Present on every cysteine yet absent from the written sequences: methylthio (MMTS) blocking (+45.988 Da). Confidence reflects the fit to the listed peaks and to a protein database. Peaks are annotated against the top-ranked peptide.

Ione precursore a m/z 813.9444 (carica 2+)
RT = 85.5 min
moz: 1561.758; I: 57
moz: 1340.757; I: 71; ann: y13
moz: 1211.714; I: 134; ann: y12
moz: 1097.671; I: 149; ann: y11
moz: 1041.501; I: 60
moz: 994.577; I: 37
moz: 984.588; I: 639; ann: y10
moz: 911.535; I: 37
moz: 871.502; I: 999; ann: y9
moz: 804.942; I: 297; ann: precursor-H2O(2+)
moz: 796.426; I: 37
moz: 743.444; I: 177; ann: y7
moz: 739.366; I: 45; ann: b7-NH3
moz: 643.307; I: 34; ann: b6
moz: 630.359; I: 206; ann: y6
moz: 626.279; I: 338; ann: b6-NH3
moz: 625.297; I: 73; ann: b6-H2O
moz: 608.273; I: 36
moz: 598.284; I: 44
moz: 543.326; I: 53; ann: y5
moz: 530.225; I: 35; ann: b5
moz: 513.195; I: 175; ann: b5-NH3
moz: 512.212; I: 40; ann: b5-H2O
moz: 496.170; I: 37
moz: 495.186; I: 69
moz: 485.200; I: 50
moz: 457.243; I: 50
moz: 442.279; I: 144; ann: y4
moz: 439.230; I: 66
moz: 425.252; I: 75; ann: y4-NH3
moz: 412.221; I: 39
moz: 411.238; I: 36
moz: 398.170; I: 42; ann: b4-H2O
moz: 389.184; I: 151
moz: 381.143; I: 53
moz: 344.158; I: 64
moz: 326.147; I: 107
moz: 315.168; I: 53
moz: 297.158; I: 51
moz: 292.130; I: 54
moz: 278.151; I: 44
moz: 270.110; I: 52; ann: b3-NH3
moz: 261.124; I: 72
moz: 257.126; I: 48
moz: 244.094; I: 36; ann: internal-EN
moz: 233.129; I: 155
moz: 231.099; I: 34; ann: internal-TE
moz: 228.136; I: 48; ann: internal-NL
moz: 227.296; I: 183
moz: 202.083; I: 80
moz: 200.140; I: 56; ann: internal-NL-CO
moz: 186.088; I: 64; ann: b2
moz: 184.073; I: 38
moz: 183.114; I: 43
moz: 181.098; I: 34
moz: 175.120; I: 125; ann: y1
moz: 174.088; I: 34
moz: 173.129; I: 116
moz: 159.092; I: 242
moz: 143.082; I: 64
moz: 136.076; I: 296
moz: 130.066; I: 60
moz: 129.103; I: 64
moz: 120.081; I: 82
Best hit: QGTENLLGALSTPAVR
Conf.: 99%
Mods: none; Elemental formula: C69H119N21O24; Theoretical neutral mass: 1625.8737 Da; Mass error: +0.3 ppm; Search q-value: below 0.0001

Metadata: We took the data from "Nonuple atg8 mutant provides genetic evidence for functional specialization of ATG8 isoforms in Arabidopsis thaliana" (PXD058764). Biological source: Arabidopsis thaliana. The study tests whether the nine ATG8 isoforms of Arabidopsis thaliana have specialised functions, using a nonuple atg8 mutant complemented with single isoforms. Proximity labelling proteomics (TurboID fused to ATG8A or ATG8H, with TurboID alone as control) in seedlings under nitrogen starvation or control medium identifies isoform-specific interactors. The sample: strain: Col-0; material: seedlings, 7-day-old; extract: streptavidin pull-down of biotinylated proteins, on-bead trypsin digest. The protein sample was treated with trypsin for digestion. Instrument: Orbitrap Exploris 480; fragmentation: HCD.